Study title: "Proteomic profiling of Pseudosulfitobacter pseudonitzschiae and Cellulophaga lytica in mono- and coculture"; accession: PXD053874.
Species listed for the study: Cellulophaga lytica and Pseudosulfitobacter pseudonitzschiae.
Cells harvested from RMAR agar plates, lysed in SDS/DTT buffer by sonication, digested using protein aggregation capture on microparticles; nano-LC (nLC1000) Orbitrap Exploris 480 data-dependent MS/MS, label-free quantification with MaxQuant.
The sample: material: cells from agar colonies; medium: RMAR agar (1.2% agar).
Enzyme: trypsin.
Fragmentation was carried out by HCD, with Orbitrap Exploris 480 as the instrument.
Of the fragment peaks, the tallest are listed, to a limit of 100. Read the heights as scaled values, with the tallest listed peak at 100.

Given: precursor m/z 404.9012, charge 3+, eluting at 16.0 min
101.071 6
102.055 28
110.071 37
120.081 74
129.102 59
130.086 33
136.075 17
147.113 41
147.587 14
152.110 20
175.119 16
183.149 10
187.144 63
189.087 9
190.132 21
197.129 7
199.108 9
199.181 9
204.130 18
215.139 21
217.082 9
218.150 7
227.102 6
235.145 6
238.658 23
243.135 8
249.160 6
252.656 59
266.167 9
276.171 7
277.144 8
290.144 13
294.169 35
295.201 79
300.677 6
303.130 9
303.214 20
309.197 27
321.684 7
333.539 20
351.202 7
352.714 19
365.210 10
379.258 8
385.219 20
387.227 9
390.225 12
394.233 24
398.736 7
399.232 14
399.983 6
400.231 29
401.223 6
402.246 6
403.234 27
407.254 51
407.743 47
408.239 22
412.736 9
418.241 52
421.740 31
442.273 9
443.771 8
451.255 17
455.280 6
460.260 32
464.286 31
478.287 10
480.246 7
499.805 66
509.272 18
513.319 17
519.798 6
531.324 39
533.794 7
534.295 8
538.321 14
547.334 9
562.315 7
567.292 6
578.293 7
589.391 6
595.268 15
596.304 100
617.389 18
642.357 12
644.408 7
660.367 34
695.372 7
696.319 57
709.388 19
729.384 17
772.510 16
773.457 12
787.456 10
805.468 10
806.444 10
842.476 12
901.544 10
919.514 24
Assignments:
mz,ion
596.304,y5
120.081,imm. F
129.102,y1-18
252.656,b4(2+)
407.254,b3
147.113,y1
110.071,imm. H
294.169,b2
130.086,y1-17
460.260,b8(2+)
403.234,b7(2+)
309.197,b5(2+)
919.514,b8
394.233,b7-18(2+)
352.714,b6(2+)
709.388,y6
509.272,y4
204.130,b3(2+)
617.389,b5
451.255,b8-18(2+)
538.321,y9(2+)
147.587,b2(2+)
290.144,y5-17(2+)
390.225,b3-17
806.444,y7
805.468,b7
787.456,b7-18
303.130,STN internal
379.258,a3
277.144,b2-17
534.295,b9(2+) isotope
276.171,y2-18
533.794,b9(2+)
578.293,y5-18
589.391,a5
Match: HRIPISTNFK
Conf.: almost certain
Mods: none
Chemical formula: C55H89N17O14
Intensity explained: 44%
Species: Cellulophaga lytica
Neutral mass: 1211.682 Da
Stretches of unproven order: none